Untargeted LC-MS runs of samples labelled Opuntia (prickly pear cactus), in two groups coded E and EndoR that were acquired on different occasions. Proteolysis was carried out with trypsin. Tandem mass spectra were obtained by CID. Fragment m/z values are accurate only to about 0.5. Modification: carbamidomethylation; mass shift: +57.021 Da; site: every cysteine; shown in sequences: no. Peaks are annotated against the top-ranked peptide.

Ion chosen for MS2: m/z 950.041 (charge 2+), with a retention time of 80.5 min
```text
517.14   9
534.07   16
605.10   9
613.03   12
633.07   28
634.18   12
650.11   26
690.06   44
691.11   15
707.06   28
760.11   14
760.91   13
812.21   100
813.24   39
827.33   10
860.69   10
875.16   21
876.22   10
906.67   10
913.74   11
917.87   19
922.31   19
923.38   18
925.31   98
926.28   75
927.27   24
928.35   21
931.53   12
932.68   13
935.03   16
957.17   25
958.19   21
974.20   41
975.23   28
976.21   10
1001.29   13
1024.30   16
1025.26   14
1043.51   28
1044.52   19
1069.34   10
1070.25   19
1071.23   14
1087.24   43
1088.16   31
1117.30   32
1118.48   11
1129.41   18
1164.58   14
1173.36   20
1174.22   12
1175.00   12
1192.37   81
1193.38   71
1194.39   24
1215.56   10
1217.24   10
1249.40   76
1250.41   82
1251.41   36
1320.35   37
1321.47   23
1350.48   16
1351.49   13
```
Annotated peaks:
y7 812.21
y8 +L 925.31
y9 +V 1024.30
y11 +PA 1192.37
y12 +G 1249.40
y13 +A 1320.35
b6 650.11
b7 +G 707.06
b9 +PA 875.16
b10 +V 974.20
b11 +L 1087.24
b6-NH3 633.07
b7-NH3 690.06
b10-NH3 957.17
b11-H2O 1069.34
b11-NH3 1070.25
b6-NH3 13C 634.18
b7-NH3 13C 691.11
y7 13C 813.24
b9 13C 876.22
b10 13C 975.23
b11-NH3 13C 1071.23
b11 13C 1088.16
y11 13C 1193.38
y13 13C 1321.47
Assignment: VFNFAAGPAVLPENVLLK (highly likely)
Calculated monoisotopic mass: 1898.0666 Da
Share of listed intensity explained: 56%
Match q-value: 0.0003
Neutral mass: 1898.067 Da